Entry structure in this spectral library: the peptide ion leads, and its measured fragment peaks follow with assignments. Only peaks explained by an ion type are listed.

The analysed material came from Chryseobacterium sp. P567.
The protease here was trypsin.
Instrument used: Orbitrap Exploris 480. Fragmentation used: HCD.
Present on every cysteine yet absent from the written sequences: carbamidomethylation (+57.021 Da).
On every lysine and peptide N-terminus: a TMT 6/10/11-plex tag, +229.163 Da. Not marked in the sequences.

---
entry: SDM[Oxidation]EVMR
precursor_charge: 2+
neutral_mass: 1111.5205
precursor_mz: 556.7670
productMz: [158.092, 175.119, 230.170, 289.133, 317.202, 404.234, 405.227, 432.229, 515.267, 524.768, 617.305, 644.309, 708.307, 743.377, 807.373, 874.418]
abundance: [18, 97, 31, 26, 10, 45, 32, 57, 14, 999, 54, 80, 28, 67, 20, 27]
label: ["y1-NH3", "y1", "whole tag", "y2-NH3", "b1", "a2", "y3", "b2", "b3-CH4SO", "parent-CH4SO 2+", "y5-CH4SO", "b4-CH4SO", "b4", "b5-CH4SO", "b5", "b6-CH4SO"]
P(correct): 99%

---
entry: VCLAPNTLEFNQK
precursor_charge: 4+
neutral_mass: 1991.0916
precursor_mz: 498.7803
productMz: [120.081, 133.043, 184.108, 187.144, 212.103, 215.139, 216.098, 230.170, 243.134, 244.157, 295.140, 301.243, 313.151, 329.239, 376.276, 426.235, 461.275, 487.307, 489.269, 504.334, 555.277, 574.358, 601.351, 602.353, 618.377, 645.395, 673.390, 748.420, 765.445, 877.467, 894.487, 1007.573, 1108.621]
abundance: [553, 69, 53, 67, 310, 53, 64, 358, 34, 50, 147, 65, 281, 191, 607, 56, 69, 130, 999, 254, 70, 193, 97, 689, 172, 52, 461, 71, 179, 56, 129, 43, 42]
label: ["immonium F", "immonium C(cam)", "PN-CO internal", "TL-CO internal", "PN internal", "TL internal", "NT internal", "whole tag", "LE internal", "y2-NH3 2+", "PNT-H2O internal", "a1", "PNT internal", "b1", "y1", "PNTL internal", "a2", "y2-NH3", "b2", "y2", "PNTLE internal", "a3", "y3-NH3", "b3", "y3", "a4", "b4", "y4-NH3", "y4", "y5-NH3", "y5", "y6", "y7"]
P(correct): 99%

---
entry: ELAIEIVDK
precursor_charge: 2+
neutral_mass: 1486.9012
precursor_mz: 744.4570
productMz: [157.133, 185.128, 230.170, 243.133, 314.171, 331.217, 359.212, 376.275, 427.255, 444.301, 472.296, 491.302, 515.339, 543.333, 590.370, 628.423, 656.417, 703.454, 735.452, 757.464, 785.458, 814.486, 832.495, 870.546, 898.542, 945.579, 997.611, 1016.616, 1112.638, 1129.699]
abundance: [27, 21, 808, 23, 31, 198, 566, 999, 35, 120, 424, 277, 72, 555, 311, 43, 357, 296, 126, 71, 688, 45, 266, 34, 375, 255, 189, 280, 405, 225]
label: ["LA-CO internal", "LA internal", "whole tag", "IE internal", "AIE internal", "a1", "b1", "y1", "LAIE internal", "a2", "b2", "y2", "a3", "b3", "y3", "a4", "b4", "y4", "parent-H2O 2+", "a5", "b5", "y5-H2O", "y5", "a6", "b6", "y6", "b7", "y7", "b8", "y8"]
P(correct): 99%

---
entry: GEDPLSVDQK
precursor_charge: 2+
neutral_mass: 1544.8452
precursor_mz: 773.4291
productMz: [230.170, 259.197, 287.191, 376.276, 388.239, 416.234, 486.322, 487.307, 504.334, 531.261, 619.361, 628.313, 713.403, 718.428, 741.399, 764.423, 800.434, 805.460, 810.418, 828.429, 899.503, 909.487, 918.544, 927.497, 997.585, 998.573, 1015.597, 1042.524, 1130.624, 1170.583, 1259.671]
abundance: [273, 11, 35, 97, 49, 102, 23, 53, 407, 999, 125, 24, 49, 54, 74, 66, 15, 118, 37, 64, 20, 24, 26, 45, 27, 18, 635, 252, 51, 38, 10]
label: ["whole tag", "a1", "b1", "y1", "a2", "b2", "y2-H2O", "y2-NH3", "y2", "b3", "y3", "b4", "a5", "y4", "b5", "parent-H2O 2+", "a6", "y5", "b6-H2O", "b6", "a7", "b7-H2O", "y6", "b7", "y7-H2O", "y7-NH3", "y7", "b8", "y8", "b9", "y9"]
P(correct): 99%